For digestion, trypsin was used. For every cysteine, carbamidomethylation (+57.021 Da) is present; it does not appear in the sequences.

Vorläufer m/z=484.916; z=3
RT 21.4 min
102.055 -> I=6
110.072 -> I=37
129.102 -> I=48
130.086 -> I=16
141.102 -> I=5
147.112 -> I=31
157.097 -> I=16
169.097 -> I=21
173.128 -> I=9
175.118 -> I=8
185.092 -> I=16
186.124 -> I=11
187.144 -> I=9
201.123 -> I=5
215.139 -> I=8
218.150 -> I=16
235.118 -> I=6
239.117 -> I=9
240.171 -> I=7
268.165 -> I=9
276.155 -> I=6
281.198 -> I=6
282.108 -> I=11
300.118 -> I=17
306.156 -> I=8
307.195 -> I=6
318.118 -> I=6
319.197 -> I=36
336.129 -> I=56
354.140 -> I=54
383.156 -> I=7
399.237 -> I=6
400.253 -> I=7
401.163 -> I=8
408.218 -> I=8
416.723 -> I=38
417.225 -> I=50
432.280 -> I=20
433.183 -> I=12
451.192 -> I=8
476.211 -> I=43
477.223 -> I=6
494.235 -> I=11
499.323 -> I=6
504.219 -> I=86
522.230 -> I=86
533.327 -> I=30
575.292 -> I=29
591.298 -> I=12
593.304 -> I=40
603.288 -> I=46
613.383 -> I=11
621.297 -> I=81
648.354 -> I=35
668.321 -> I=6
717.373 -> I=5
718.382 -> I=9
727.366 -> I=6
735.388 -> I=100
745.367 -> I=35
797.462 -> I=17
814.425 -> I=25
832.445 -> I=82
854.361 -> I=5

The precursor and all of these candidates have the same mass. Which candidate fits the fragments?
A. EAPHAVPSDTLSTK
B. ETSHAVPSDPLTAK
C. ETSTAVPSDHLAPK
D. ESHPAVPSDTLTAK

D, which is ESHPAVPSDTLTAK. Matched b and y ion counts: 2 for A, 4 for B, 1 for C and 13 for D.

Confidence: 99%
Explained peaks: 147.112 is y1+; 218.150 is y2+; 319.197 is y3+; 432.280 is y4+; 533.327 is y5+; 648.354 is y6+; 735.388 is y7+; 832.445 is y8+; 416.723 is y8++; 354.140 is b3+; 451.192 is b4+; 522.230 is b5+; 621.297 is b6+; 129.102 is y1-H2O+; 130.086 is y1-NH3+; 201.123 is y2-NH3+; 717.373 is y7-H2O+; 814.425 is y8-H2O+; 336.129 is b3-H2O+; 433.183 is b4-H2O+; 504.219 is b5-H2O+; 603.288 is b6-H2O+; 102.055 is a1+; 494.235 is a5+; 593.304 is a6+; 141.102 is PA-CO internal; 157.097 is PS-CO internal; 169.097 is PA internal; 185.092 is PS internal; 187.144 is TL-CO internal; 215.139 is TL internal; 235.118 is HP internal; 268.165 is PAV internal; 282.108 is PSD-H2O internal; 300.118 is PSD internal; 306.156 is HPA internal; 401.163 is PSDT internal; 110.072 is immonium H